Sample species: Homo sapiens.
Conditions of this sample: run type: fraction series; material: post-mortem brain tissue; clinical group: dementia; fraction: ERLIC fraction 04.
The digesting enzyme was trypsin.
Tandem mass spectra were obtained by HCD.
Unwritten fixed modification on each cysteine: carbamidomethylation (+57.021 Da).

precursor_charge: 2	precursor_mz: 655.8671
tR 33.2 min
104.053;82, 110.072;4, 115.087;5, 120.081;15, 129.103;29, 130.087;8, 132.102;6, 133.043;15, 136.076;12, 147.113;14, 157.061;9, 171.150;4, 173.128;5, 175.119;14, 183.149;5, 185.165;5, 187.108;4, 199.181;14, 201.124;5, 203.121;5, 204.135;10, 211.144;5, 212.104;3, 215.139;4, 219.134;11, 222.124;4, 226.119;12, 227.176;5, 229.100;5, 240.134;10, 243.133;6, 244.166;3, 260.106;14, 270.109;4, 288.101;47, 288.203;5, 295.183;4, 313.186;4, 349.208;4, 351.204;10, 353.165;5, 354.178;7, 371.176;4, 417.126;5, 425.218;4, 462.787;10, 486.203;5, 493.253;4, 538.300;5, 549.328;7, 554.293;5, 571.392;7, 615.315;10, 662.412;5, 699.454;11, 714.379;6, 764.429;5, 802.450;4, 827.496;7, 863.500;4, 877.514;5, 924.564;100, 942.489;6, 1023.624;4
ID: (+42.01)-NMVPQQALVIR
Match confidence: 0.99
PTMs: acetylation on the N-terminus
Explained intensity: 50%
Bond coverage: 7 of 10
Assigned peaks: {"175.12": "y1", "288.20": "y2", "571.39": "y5", "699.45": "y6", "924.56": "y8", "462.79": "y8^2+", "1023.62": "y9", "157.06": "b1", "288.10": "b2", "260.11": "a2", "226.12": "int(PQ)", "313.19": "int(QAL)", "354.18": "int(PQQ)", "425.22": "int(PQQA)", "538.30": "int(PQQAL)", "104.05": "imm. M"}